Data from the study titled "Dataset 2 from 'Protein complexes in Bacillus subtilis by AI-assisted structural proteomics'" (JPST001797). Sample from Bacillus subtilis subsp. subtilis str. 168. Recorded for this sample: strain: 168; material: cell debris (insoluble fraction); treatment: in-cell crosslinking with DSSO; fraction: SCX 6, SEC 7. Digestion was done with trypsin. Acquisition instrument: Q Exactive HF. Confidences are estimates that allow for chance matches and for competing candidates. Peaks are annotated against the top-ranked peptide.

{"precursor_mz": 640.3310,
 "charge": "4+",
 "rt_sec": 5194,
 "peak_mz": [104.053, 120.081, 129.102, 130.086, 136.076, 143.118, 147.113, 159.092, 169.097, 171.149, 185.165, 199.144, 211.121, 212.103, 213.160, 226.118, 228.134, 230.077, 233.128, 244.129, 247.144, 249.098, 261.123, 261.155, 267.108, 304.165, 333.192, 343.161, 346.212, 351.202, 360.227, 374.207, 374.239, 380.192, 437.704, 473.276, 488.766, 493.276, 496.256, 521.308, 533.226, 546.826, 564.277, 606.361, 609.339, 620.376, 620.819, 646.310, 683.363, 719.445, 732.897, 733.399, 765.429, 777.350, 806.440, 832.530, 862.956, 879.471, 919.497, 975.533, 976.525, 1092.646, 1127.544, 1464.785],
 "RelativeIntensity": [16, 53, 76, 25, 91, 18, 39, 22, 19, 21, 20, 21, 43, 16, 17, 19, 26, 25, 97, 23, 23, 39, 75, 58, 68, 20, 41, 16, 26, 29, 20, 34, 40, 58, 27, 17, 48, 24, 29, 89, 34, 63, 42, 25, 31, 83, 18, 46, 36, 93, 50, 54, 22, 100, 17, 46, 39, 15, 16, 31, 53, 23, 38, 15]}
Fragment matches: 147.11 (y1 +K) | 333.19 (y2 +W) | 496.26 (y3 +Y) | 609.34 (y4 +I) | 765.43 (y6 +GV) | 879.47 (y7 +N) | 976.53 (y8 +P) | 488.77 (y8^2) | 249.10 (b2 +(-17.03)-QH) | 533.23 (b4 +FH) | 646.31 (b5 +I) | 777.35 (b6 +M) | 437.70 (b7^2 +P) | 1127.54 (b10 +PVG) | 564.28 (b10^2) | 620.82 (b11^2 +L) | 129.10 (y1-H2O) | 130.09 (y1-NH3) | 343.16 (internal-LND) | 351.20 (internal-PPVG) | 104.05 (imm. M) | 120.08 (imm. F) | 136.08 (imm. Y) | 159.09 (imm. W)
Proposed peptide: (-17.03)-QHFHIMPPVGLLNDPNGVIYWK (0.99)
Modified residues: cyclisation to pyroglutamate on the N-terminus
Calculated mass: 2557.2940 Da
Precursor error: +0.3 ppm
Matched intensity: 39%
Cleavages seen: 14 of 21
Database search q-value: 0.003
From protein: Sucrose-6-phosphate hydrolase (sacA, P07819)
Neutral mass: 2557.295 Da
Order taken from the database: Q1-H2, F3-H4, P8-G10, L12-D14, G17-V18